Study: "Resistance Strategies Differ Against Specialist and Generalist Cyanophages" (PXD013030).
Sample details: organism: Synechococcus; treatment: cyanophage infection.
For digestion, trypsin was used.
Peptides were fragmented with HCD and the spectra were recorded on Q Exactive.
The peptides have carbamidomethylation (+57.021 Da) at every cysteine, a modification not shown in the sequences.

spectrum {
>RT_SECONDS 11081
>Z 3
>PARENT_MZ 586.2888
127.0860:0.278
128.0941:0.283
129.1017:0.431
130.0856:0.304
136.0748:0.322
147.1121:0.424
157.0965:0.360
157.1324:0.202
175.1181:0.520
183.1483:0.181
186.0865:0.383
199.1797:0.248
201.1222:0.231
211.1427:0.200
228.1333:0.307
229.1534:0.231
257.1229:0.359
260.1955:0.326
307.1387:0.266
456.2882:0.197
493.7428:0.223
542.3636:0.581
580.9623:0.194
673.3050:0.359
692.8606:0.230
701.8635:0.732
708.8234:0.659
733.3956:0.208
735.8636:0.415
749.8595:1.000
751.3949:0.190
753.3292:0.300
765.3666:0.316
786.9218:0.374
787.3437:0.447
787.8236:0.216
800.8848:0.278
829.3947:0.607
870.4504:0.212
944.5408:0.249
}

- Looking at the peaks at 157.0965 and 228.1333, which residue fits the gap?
  The interval measures 71.0368 and matches alanine (A), residue mass 71.0371.

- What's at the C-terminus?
  Arginine [R].

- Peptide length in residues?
  Peptide length = 15 residues.

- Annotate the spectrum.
  175.12 -> y1 +R, 456.29 -> y4 +PLA, 733.40 -> y6 +YN, 870.45 -> y7 +H, 673.31 -> y10++ +CWE, 708.82 -> y11++ +A, 765.37 -> y12++ +L, 800.88 -> y13++ +A, 829.39 -> y14++ +G, 157.10 -> b2 +VG, 228.13 -> b3 +A, 129.10 -> a2, 136.07 -> Y immonium

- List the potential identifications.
  #1 VGALACWEHYNPLAR: confident, 99%

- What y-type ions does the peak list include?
  y1, y4, y6, y7, y10, y11, y12, y13 and y14.